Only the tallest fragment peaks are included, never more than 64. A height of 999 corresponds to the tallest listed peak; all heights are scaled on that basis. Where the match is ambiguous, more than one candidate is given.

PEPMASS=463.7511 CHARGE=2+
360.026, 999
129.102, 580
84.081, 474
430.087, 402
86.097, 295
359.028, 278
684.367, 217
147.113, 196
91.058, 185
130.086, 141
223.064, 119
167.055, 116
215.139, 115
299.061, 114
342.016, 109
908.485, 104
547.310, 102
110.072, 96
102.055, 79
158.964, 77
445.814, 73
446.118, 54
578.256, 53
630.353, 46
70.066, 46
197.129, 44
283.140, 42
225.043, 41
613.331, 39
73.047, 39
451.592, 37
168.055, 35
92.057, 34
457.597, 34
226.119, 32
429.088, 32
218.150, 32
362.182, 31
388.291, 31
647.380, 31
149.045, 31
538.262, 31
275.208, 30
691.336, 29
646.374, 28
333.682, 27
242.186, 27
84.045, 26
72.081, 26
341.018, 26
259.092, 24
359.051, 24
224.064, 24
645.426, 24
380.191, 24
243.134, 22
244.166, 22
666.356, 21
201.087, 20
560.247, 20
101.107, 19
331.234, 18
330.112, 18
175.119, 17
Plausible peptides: {"EIHSELAK": "99%"}
Mods: none; Formula: C40H67N11O14; Calculated monoisotopic mass: 925.4869 Da; Error: +0.8 ppm; Backbone bonds with an ion: 5 of 7; Protein: Putative GTP binding protein (NVIE_006170, A0A060HHK9); Order not fixed by the main ion series: E1-I2, S4-E5
Peaks accounted for:
y(1)	147.11
y(2)	218.15
y(3)	331.23
y(5)	547.31
y(6)	684.37
b(2)	243.13
b(3)	380.19
y(1)-H2O	129.10
y(1)-NH3	130.09
y(6)-H2O	666.36
y(6)-H2O++	333.68
b(3)-H2O	362.18
b(5)-H2O	578.26
b(6)-H2O	691.34
a(1)	102.06
a(2)	215.14
imm E-H2O	84.05
imm K-NH3	84.08
imm L/I	86.10
imm K	101.11
imm H	110.07

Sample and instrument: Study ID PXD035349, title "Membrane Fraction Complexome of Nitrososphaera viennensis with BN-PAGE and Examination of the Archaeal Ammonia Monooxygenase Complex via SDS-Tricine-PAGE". The sample was sourced from Nitrososphaera viennensis EN76. The study characterises the membrane protein complexes of the ammonia-oxidizing archaeon Nitrososphaera viennensis to determine the subunit composition of the ammonia monooxygenase (AMO) complex. Membrane proteins from bioreactor-grown cells were separated by blue native PAGE, and gel bands were analysed by proteomics. The main AMO band was further resolved by SDS-Tricine-PAGE, and an AmoC band was digested with trypsin, chymotrypsin or GluC to distinguish AmoC homologs. Proteolysis was carried out with trypsin. Note that the instrument was Q Exactive HF. Fragment m/z values are singly charged equivalents where a charge could be assigned, and as recorded otherwise.